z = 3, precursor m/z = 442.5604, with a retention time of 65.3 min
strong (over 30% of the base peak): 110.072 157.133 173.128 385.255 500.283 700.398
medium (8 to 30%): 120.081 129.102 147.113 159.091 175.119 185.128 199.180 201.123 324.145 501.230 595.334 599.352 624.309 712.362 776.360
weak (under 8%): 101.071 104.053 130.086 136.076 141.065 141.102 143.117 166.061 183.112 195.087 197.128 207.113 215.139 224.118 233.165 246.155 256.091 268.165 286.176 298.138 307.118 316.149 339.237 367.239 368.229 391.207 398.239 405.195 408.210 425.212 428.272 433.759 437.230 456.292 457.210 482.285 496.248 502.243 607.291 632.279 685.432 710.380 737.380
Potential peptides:
- LLWHPVM(ox)NGDK, probability 0.90
Intensity explained: 29%; Bond coverage: 3 of 10; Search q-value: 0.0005; From protein: Myoferlin (Myof, Q69ZN7); Location: 1235-1245; Precursor neutral mass: 1324.659 Da; Order not fixed by the main ion series: L1-W3, P5-D10
Peak annotations: 104.053 M immonium | 110.072 H immonium | 129.102 y(1)-H2O | 130.086 y(1)-NH3 | 147.113 y(1) | 159.091 W immonium | 199.180 a(2) | 385.255 a(3) | 425.212 y(8)-CH4SO++ | 437.230 int(LWH) | 457.210 y(8)++ | 712.362 y(7)-CH4SO | 776.360 y(7)
Likely co-fragmented peptide: AITVDPIR (2+), giving 175.119 y(1) | 185.128 b(2) | 286.176 b(3) | 500.283 y(4) | 599.352 y(5) | 700.398 y(6)

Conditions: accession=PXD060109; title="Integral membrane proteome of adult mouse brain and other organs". Species: Mus musculus. Conditions of this sample: genotype: wild type; material: lung; extract: integral membrane fraction (carbonate-extracted); time: adult. Cleavage enzyme: trypsin.